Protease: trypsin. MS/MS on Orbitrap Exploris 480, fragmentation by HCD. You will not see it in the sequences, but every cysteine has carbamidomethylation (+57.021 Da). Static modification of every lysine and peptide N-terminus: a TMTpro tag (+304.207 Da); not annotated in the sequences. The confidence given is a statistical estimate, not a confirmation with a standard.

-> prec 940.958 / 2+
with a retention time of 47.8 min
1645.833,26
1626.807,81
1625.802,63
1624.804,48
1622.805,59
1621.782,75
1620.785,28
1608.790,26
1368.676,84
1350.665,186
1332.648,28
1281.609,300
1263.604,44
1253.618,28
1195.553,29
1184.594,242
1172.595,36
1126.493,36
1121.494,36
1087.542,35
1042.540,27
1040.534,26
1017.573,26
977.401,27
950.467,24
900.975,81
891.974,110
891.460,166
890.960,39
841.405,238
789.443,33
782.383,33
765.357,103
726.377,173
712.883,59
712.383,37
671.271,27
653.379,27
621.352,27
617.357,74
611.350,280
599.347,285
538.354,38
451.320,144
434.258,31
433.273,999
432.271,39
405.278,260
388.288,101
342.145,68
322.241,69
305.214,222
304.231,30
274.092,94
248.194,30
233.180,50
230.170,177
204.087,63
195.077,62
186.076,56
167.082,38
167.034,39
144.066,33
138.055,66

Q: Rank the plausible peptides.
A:
1. QPS[Phospho]PFVDDCK [99%]

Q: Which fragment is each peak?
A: {"y1 +K": 451.320, "y2 +C": 611.350, "y3 +D": 726.377, "y4 +D": 841.405, "y6 +FV": 1087.542, "y7 +P": 1184.594, "b1 +Q": 433.273, "y8-H3PO4": 1253.618, "y9-H3PO4": 1350.665, "b3-H3PO4": 599.347, "b8-H3PO4": 1172.595, "a1": 405.278, "precursor-H3PO4 2+": 891.974, "tag ion": 305.214}